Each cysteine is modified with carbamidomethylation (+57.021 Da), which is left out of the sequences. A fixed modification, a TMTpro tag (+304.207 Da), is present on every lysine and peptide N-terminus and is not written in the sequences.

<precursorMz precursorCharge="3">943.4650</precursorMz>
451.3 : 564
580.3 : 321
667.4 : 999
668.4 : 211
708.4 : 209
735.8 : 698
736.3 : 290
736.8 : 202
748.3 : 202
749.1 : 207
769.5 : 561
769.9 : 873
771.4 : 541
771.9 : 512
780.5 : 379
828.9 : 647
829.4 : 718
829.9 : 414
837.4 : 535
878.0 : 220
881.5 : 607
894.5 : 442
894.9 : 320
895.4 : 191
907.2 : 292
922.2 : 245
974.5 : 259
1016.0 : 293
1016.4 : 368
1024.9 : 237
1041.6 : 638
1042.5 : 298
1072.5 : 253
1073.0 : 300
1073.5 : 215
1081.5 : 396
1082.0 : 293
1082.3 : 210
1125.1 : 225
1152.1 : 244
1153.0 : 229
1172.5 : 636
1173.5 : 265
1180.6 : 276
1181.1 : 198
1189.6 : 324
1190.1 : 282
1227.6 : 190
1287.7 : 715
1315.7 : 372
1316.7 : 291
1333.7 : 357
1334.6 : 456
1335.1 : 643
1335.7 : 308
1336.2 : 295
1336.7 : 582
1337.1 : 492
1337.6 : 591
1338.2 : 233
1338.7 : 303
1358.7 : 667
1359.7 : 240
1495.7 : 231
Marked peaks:
451.3 y1
580.3 y2
667.4 y3
668.4 y3+i
708.4 b4
735.8 b10²⁺
748.3 y10²⁺
769.5 y17³⁺
771.4 b11²⁺
780.5 y4
828.9 b12²⁺
837.4 b5
881.5 y5
894.5 b13²⁺
974.5 b14²⁺
1016.0 b15-H2O²⁺
1024.9 b15²⁺
1041.6 y6
1042.5 y6+i
1072.5 b16-H2O²⁺
1081.5 b16²⁺
1125.1 b17²⁺
1172.5 y7
1173.5 y7+i
1180.6 b18-H2O²⁺
1189.6 b18²⁺
1287.7 y8
1333.7 b9
1358.7 y9
1359.7 y9+i
1495.7 y10
Interpretation: AFNAETFTFHADMCTLSEK (prob. 99%)
PTMs: only the fixed ones
Precursor mass error: -2.6 ppm
Intensity explained: 53%
Cleavages seen: 13 of 18
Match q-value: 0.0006
Stretches of unproven order: A1-F2, N3-A4, T6-F9

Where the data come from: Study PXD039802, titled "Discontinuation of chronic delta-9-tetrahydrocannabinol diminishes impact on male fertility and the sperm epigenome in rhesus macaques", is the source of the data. Derived from Macaca mulatta. The sample: run type: fraction series; material: seminal fluid; mixed conditions: pre-THC, moderate THC, heavy THC and post-discontinuation samples plus pooled reference. Digestion was done with trypsin. For these measurements the instrument was Orbitrap Fusion. Expect fragment mass errors of up to 0.5 m/z.